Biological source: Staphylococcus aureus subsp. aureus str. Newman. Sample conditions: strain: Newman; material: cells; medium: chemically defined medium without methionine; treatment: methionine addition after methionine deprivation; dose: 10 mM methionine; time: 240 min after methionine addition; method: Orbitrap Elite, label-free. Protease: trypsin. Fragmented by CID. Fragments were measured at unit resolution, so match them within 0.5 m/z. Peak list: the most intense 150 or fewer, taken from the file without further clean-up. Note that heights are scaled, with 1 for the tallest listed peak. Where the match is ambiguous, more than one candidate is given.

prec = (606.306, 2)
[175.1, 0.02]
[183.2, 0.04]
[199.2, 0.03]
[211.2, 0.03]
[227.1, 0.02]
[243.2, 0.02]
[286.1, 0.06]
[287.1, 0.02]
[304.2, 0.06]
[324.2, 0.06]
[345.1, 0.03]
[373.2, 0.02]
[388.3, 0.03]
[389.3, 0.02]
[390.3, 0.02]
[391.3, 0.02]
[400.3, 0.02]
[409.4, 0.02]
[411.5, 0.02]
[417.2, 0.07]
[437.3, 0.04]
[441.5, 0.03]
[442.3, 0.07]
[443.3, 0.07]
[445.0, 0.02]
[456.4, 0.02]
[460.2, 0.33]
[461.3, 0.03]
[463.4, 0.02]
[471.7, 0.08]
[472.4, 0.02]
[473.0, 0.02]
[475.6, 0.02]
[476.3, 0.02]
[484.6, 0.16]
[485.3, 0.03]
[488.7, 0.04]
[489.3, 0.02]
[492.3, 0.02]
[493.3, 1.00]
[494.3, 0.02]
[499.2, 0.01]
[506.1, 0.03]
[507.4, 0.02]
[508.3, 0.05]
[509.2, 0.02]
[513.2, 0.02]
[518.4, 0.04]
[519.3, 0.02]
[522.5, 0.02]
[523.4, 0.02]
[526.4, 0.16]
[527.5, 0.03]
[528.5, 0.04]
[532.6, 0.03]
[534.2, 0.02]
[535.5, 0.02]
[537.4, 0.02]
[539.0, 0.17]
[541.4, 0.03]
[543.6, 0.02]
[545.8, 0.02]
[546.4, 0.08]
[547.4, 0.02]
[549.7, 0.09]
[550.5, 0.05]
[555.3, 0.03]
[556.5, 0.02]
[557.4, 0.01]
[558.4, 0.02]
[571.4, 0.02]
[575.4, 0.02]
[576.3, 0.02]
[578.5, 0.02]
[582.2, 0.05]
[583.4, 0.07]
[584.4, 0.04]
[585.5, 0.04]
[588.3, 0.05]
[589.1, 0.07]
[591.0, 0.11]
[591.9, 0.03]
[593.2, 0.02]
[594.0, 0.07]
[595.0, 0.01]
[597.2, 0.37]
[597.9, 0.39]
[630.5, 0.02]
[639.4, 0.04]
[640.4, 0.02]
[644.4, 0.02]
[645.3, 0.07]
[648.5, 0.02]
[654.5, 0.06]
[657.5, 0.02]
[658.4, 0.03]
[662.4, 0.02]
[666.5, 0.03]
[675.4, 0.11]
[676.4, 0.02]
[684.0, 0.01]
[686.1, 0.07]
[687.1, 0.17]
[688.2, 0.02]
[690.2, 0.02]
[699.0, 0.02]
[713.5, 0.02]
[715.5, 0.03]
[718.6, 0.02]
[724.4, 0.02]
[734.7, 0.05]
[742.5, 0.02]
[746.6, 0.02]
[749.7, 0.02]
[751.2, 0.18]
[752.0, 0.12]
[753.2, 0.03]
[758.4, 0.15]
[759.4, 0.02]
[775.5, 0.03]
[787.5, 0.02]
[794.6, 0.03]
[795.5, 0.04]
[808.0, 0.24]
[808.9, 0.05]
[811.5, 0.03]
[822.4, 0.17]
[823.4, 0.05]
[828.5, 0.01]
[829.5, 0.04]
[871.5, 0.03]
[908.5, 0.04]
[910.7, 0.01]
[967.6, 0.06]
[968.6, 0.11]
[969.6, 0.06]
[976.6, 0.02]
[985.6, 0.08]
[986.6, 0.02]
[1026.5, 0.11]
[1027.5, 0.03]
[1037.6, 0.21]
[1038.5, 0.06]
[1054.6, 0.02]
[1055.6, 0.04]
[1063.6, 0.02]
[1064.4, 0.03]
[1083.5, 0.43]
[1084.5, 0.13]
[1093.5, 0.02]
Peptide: KGGFFEEIER
Certainty: high, 99%
Theoretical neutral mass: 1210.5982 Da | Bond coverage: 8 of 9 | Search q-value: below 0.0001 | Taxon: Staphylococcus aureus | Stretches of unproven order: G3-F4
Matched peaks: y1 175.1; y2 304.2; y3 417.2; y4 546.4; y4 isotope 547.4; precursor-18^2+ 597.2; y5 675.4; y5 isotope 676.4; b7 795.5; y6 822.4; y6 isotope 823.4; b8 908.5; y8 1026.5; y8 isotope 1027.5; b9 1037.6; b9 isotope 1038.5; y9 1083.5; y9 isotope 1084.5